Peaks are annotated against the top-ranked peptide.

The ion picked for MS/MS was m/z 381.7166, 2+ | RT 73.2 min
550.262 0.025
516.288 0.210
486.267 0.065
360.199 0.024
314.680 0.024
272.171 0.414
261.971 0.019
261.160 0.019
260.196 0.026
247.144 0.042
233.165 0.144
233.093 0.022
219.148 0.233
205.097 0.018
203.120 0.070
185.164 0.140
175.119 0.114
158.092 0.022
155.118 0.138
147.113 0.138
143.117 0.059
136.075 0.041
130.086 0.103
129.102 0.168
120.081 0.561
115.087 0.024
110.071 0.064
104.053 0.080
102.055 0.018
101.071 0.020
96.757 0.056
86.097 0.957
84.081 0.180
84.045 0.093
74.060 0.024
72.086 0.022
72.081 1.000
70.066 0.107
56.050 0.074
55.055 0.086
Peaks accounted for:
| m/z | ion |
|---|---|
| 175.119 | y1 +R |
| 360.199 | y3 +QG |
| 516.288 | y5 +GV |
| 247.144 | b2 +VF |
| 158.092 | y1-NH3 |
| 219.148 | a2 |
| 72.081 | imm. V |
| 84.045 | imm. Q-NH3 |
| 101.071 | imm. Q |
| 120.081 | imm. F |
Likeliest peptide: VFGVQGR
Assignment confidence: 80%
Observed mass: 761.419 Da

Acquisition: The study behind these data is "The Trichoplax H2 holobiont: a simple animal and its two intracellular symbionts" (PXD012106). Sample organism: Trichoplax sp. H2. Sample details: material: whole animals. enzyme=trypsin. Fragmentation by HCD; spectra measured on Q Exactive.